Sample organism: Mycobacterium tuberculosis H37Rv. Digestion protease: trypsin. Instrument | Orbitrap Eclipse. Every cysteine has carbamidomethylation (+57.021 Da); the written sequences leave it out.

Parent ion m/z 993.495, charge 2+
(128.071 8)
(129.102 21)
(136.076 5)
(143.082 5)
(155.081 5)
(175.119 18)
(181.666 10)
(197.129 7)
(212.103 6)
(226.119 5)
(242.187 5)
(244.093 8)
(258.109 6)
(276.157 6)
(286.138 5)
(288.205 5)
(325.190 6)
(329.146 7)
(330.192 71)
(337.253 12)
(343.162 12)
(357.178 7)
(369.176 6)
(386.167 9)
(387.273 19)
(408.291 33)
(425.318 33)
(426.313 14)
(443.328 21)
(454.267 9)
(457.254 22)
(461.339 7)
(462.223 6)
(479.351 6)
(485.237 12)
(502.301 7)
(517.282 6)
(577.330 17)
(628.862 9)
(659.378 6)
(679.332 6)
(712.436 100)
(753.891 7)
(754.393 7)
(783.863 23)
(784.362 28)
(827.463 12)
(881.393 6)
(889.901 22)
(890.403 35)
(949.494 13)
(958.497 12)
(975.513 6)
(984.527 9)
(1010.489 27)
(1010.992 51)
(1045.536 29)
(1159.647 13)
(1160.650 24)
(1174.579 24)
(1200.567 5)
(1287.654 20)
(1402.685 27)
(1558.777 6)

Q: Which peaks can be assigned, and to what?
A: 175.119 (y1) | 288.205 (y2) | 387.273 (y3) | 502.301 (y4) | 712.436 (y6) | 827.463 (y7) | 958.497 (y8) | 1045.536 (y9) | 1174.579 (y10) | 1287.654 (y11) | 1402.685 (y12) | 1558.777 (y14) | 143.082 (b2) | 357.178 (b4) | 485.237 (b6) | 1010.489 (b11-H2O) | 244.093 (DAG internal) | 286.138 (AVD internal) | 343.162 (VDAG internal)

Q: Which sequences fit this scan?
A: AAVDAGVDLESMDPIDVIR (prob. 99%)

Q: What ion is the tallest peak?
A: m/z 712.436: y6, the last 6 residues (PIDVIR), charge 1+.

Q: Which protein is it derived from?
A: Epoxide hydrolase B (ephB, I6YC03), residues 204 to 222.

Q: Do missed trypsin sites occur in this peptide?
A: There are none.